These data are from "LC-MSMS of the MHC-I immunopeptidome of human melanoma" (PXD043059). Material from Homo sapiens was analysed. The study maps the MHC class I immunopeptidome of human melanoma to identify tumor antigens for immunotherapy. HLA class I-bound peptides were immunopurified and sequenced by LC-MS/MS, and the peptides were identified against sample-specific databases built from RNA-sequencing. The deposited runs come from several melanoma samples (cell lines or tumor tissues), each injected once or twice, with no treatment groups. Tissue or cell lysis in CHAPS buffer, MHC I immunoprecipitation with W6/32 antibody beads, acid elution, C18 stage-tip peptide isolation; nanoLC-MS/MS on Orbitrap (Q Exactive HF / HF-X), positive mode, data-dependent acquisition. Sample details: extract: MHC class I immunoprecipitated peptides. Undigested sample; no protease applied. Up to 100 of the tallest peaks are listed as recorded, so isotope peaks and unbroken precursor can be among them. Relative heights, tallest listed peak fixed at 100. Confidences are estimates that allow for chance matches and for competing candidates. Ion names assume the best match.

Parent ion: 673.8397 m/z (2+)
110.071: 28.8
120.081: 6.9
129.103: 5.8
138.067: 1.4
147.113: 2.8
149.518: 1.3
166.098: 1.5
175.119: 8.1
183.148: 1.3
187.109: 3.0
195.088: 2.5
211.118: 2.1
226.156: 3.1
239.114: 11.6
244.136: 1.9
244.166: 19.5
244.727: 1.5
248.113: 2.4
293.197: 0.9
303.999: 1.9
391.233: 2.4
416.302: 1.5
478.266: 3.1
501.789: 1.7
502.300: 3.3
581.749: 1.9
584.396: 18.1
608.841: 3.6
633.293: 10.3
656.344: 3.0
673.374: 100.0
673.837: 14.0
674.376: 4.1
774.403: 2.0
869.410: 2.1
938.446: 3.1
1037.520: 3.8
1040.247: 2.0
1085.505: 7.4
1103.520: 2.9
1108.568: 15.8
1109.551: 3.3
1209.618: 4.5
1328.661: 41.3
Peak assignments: immonium H = 110.07, y2+ = 244.17, y11+ = 1108.57, precursor++ = 673.84, b2+ = 239.11, b11-H2O+ = 1085.51, immonium F = 120.08, y1-H2O+ = 129.10, y12+ = 1209.62, y10+ = 1037.52, y4+ = 478.27, y2-H2O+ = 226.16, b11+ = 1103.52, y1+ = 147.11, y3+ = 391.23, b9+ = 869.41, a2+ = 211.12
Proposed sequence: HTAGSSQSLSFPK
Match confidence: 0.99
Other possibilities: n/a
Molecular formula: C58H91N17O20
Calculated mass: 1345.6626 Da
Mass error: +1.6 ppm
Intensity explained: 38%
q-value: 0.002
Protein match: BLOC-2 complex member HPS5 (HPS5, Q9UPZ3)
Residues: 282-294
Measured neutral mass: 1345.665 Da